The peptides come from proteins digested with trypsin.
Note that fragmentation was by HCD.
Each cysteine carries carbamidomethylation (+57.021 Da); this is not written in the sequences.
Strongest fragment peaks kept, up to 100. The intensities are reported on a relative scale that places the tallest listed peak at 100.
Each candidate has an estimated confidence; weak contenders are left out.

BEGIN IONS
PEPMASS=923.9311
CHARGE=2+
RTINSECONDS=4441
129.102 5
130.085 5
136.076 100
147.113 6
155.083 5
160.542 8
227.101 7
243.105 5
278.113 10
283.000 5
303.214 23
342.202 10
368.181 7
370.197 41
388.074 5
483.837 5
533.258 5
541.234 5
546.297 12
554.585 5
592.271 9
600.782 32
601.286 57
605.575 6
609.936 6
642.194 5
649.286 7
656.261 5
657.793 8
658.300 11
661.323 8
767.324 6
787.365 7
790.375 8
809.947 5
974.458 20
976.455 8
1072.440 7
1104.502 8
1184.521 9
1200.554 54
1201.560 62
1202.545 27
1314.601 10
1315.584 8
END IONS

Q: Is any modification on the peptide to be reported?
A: Yes. To be listed: acetylation on the N-terminus.

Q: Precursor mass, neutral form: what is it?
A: Neutral mass: 1845.848 Da; formula: (m/z − 1.00728) × 2.

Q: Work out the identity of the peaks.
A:
  129.10 y1-18
  130.09 y1-17
  136.08 immonium Y
  147.11 y1
  227.10 internal PE
  278.11 internal YN
  303.21 y2
  342.20 a3
  370.20 b3
  533.26 b4
  546.30 y4
  592.27 y10-17^2
  600.78 y10^2
  649.29 y11-17^2
  657.79 y11^2
  658.30 y11^2 iso1
  661.32 y5
  787.37 y13-17^2
  974.46 y8
  1200.55 y10
  1201.56 y10 iso1
  1314.60 y11

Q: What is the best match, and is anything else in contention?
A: [+42.0106]-VDLYNPEGQQDQDRK
Conf.: 99%

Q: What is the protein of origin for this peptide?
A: A-kinase anchor protein 4 (AKAP4, Q5JQC9), residues 26 to 40.

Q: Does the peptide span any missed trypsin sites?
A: 1 in total, after R14.

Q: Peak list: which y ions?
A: y1, y2, y4, y5, y8, y10 and y11.